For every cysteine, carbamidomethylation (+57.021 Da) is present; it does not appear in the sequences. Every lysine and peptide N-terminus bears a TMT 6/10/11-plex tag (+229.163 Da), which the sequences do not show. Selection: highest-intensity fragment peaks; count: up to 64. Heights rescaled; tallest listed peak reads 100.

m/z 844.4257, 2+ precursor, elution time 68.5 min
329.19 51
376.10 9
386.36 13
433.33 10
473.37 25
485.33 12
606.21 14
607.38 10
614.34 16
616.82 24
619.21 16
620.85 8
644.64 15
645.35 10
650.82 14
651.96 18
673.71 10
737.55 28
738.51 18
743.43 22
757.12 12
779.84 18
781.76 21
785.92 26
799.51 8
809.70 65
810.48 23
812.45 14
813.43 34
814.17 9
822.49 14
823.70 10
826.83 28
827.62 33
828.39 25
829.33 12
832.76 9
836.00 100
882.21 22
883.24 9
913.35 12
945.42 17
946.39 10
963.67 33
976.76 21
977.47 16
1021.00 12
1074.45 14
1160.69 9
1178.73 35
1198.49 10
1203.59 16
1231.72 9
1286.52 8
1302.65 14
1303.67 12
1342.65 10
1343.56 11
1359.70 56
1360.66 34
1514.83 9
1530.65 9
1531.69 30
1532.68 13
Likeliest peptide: GVVEETSNNAEPGR
Reliability: 0.90
Modifications: only the fixed ones | Theoretical neutral mass: 1686.8376 Da | Precursor error: -0.4 ppm | Bond coverage: 6 of 13 | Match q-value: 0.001 | Protein: Bridge-like lipid transfer protein family member 1 (BLTP1, Q2LD37) | Position in protein: 1772-1785 | Species: Homo sapiens | Order not fixed by the main ion series: G1-V2, T6-S7, N8-E11, P12-R14
Annotation:
  329.19 y3
  386.36 b2
  473.37 y9^2+
  485.33 b3
  614.34 b4
  651.96 y12^2+
  743.43 b5
  757.12 y7
  913.35 b7-H2O
  945.42 y9
  946.39 y9 M+1
  1074.45 y10
  1203.59 y11
  1302.65 y12
  1303.67 y12 M+1
  1342.65 b11-NH3
  1359.70 b11
  1360.66 b11 M+1

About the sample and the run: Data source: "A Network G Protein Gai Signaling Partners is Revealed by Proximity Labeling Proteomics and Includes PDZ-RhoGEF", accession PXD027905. Source organism: Homo sapiens. Protease: trypsin. Data were collected with CID fragmentation on Orbitrap Fusion. MS2 resolution: low (0.5 m/z tolerance).